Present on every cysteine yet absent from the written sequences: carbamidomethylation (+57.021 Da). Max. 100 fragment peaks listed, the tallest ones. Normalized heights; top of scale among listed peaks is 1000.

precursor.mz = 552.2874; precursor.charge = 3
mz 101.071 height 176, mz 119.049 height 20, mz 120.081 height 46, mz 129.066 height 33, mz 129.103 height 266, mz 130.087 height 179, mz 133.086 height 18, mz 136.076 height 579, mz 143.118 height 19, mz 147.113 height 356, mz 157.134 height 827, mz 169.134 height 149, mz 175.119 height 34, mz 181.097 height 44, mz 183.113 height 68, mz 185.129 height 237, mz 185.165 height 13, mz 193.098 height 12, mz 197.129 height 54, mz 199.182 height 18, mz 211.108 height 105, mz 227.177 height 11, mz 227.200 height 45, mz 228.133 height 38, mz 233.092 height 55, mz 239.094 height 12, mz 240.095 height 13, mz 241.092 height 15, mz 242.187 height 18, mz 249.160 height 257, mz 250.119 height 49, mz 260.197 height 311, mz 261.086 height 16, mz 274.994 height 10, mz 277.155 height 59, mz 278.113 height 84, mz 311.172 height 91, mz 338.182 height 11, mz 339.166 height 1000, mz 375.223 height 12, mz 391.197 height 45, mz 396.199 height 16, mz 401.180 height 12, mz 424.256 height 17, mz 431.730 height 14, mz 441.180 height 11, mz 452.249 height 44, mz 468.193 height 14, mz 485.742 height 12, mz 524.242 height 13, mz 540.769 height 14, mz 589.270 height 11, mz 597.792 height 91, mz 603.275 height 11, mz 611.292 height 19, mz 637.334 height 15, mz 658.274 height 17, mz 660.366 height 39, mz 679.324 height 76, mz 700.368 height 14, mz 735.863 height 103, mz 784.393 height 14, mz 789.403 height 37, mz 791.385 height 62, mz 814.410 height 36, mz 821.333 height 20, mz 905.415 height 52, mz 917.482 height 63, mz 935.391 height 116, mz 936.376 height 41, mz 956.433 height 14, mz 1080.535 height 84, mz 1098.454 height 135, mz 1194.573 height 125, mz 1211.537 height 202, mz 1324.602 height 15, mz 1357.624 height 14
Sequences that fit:
1) AILYNYQEREDIK [0.99]
Modifications: none; Formula: C74H115N19O24; Theoretical neutral mass: 1653.8362 Da; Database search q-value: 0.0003; From protein: Complement C3 (C3, A0A8C0NYP3); Protein's organism: Canis lupus; Neutral mass: 1653.840 Da; Order not fixed by the main ion series: A1-I2, Y6-Q7, R9-E10
Peak identities: 147.113 = y1 +K, 260.197 = y2 +I, 375.223 = y3 +D, 660.366 = y5 +RE, 789.403 = y6 +E, 1080.535 = y8 +YQ, 540.769 = y8 2+, 1194.573 = y9 +N, 597.792 = y9 2+, 1357.624 = y10 +Y, 679.324 = y10 2+, 735.863 = y11 2+ +L, 185.129 = b2 +AI, 129.103 = y1-H2O, 130.087 = y1-NH3, 242.187 = y2-H2O, 157.134 = a2, 199.182 = internal-IL-CO, 227.177 = internal-IL, 249.160 = internal-LY-CO, 250.119 = internal-YN-CO, 277.155 = internal-LY, 278.113 = internal-YN, 391.197 = internal-LYN, 401.180 = internal-RED, 441.180 = internal-YNY, 101.071 = immonium Q, 136.076 = immonium Y

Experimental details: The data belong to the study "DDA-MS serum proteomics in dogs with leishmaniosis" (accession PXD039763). organism=Canis lupus familiaris. enzyme=trypsin. The mass spectrometer was Q Exactive.